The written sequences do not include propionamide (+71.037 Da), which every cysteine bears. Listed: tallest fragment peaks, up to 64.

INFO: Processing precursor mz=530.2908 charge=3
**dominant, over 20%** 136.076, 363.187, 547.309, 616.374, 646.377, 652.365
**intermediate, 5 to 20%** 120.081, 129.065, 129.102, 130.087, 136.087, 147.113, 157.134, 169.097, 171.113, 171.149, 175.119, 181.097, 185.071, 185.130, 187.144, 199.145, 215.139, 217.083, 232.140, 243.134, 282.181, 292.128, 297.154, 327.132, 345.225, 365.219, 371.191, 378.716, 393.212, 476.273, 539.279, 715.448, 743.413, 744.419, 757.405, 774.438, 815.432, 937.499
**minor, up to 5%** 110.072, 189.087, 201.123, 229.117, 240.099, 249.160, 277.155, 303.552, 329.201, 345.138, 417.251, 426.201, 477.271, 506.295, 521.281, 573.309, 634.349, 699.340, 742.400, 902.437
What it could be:
1. LEQPALYQVALSEK: 99%
Modified residues: none; Chemical formula: C72H117N17O23; Theoretical neutral mass: 1587.8508 Da; Precursor mass error: -0.2 ppm; Intensity explained: 70%; Backbone bonds with an ion: 10 of 13; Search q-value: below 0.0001; Measured neutral mass: 1587.851 Da; Residues whose order the peaks leave open: L1-E2, P4-A5, S12-E13
Peak assignments:
y1 +K: 147.11
y3 +SE: 363.19
y4 +L: 476.27
y5 +A: 547.31
y6 +V: 646.38
y7 +Q: 774.44
y8 +Y: 937.50
b2 +LE: 243.13
b3 +Q: 371.19
b5 +PA: 539.28
b6 +L: 652.37
b7 +Y: 815.43
y1-H2O: 129.10
y1-NH3: 130.09
y7-NH3: 757.41
y7-H2O^2: 378.72
b6-H2O: 634.35
a2: 215.14
AL-CO internal: 157.13
PA internal: 169.10
VA internal: 171.11
AL internal: 185.13
SE-CO internal: 189.09
LS internal: 201.12
SE internal: 217.08
LY-CO internal: 249.16
LY internal: 277.16
PAL internal: 282.18
YQ internal: 292.13
QPA internal: 297.15
EQPA internal: 426.20
imm(Y): 136.08

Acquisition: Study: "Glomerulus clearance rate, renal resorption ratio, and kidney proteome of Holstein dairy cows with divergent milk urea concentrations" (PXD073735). The analysed material came from Bos taurus. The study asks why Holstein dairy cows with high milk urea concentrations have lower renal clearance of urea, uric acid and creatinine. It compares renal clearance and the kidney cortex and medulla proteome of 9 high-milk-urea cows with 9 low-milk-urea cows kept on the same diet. Recorded for this sample: strain: German Holstein; material: kidney cortex and medulla; medium: total mixed ration, 15% crude protein. Peptides were generated by digestion with trypsin. Analysis was carried out on Q Exactive HF.